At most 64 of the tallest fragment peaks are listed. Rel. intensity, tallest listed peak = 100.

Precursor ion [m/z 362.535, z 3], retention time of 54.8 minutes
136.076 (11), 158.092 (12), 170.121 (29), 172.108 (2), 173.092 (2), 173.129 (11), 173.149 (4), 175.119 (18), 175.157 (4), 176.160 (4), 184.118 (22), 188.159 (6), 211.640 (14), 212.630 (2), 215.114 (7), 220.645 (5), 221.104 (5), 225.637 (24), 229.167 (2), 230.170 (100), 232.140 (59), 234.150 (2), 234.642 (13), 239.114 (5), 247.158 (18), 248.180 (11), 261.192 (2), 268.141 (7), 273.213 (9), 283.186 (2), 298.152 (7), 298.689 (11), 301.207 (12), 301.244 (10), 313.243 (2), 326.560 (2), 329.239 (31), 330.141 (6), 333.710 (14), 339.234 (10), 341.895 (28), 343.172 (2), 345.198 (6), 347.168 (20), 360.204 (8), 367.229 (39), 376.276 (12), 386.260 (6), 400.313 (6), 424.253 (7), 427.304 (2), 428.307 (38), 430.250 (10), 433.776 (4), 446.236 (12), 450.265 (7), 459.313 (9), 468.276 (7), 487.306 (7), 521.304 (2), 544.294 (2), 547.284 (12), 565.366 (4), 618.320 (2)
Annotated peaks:
y(1)	175.119
y(2)	232.140
y(3)	347.168
y(4)	446.236
y(5)	547.284
y(6)	618.320
b(1)	367.229
b(1)++	184.118
b(2)	468.276
b(2)++	234.642
y(1)-NH3	158.092
y(2)-NH3	215.114
y(3)-NH3	330.141
b(2)-H2O	450.265
b(2)-H2O++	225.637
b(3)-H2O	521.304
a(1)	339.234
intact tag	230.170
Proposed sequence: [TMT6plex]-HTATVDGR
Confidence: firm, 99%
Not ruled out: none in contention
Modified residues: a TMT 6/10/11-plex tag on the N-terminus
Theoretical neutral mass: 1084.5828 Da
Order not fixed by the main ion series: none

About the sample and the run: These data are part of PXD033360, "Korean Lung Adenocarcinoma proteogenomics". Species of origin: Homo sapiens. Sample details: material: lung tissue; clinical group: never-smoker lung adenocarcinoma without EGFR or ALK alteration; extract: tryptic peptides, high-pH reversed-phase fraction, global proteome; fraction: 19. Proteolytic enzyme: trypsin. The spectra come from Q Exactive, and fragmentation was by HCD.